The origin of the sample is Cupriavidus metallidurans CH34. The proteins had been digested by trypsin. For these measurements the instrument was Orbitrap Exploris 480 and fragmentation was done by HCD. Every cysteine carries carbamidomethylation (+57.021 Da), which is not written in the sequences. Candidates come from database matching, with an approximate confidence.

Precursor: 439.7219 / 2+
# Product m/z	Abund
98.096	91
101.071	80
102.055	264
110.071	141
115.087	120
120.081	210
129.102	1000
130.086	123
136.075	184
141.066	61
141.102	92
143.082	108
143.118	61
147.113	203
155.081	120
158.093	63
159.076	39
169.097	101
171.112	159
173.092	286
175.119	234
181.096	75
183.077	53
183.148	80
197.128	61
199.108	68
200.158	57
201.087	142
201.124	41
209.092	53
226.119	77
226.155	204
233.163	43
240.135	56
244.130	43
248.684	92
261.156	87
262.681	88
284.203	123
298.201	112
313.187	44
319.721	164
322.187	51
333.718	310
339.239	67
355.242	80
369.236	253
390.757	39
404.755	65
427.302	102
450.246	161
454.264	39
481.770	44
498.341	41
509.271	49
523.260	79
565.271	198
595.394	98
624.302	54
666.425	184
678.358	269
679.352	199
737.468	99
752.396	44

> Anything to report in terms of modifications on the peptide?
None.

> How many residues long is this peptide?
7 residues in total.

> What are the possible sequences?
#1 AEIDQFR: 98%

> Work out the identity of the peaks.
ion	m/z
y1	175.119
y2	322.187
y3	450.246
y4	565.271
y5	678.358
b2	201.087
y1-17	158.093
b2-18	183.077
a2	173.092
imm Q	101.071
imm E	102.055
imm F	120.081